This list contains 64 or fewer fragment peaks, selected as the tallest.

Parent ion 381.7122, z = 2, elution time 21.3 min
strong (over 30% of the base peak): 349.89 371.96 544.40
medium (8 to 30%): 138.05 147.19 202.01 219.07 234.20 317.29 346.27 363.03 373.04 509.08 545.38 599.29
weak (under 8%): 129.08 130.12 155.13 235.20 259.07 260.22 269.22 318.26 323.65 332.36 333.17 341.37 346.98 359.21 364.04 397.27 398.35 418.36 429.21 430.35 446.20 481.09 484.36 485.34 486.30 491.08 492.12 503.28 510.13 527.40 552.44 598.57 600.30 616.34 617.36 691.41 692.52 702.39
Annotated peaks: y1 +K = 147.19, y2 +L = 260.22, y3 +G = 317.29, y4 +I = 430.35, y5 +N = 544.40, y6 +M[Oxidation] = 691.41, y6^2 = 346.27, b2 +AM[Oxidation] = 219.07, b3 +N = 333.17, b4 +I = 446.20, b5 +G = 503.28, b6 +L = 616.34, y1-H2O = 129.08, y1-NH3 = 130.12, b6-NH3 = 599.29, y5 isotope = 545.38, b6-NH3 isotope = 600.30, b6 isotope = 617.36, y6 isotope = 692.52
Ranking:
- AM[Oxidation]NIGLK, probability 50%
- AM[Oxidation]NLGLK, probability 50%
Mass alone cannot separate the I and L versions.
Observed mass: 761.410 Da

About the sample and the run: Sample: Bacteroides thetaiotaomicron. Sample conditions: strain: 3731. Proteolysis was carried out with trypsin. The peptide ions were fragmented by CID; the mass spectrometer was LTQ Orbitrap Classic. MS2 resolution: low (0.5 m/z tolerance).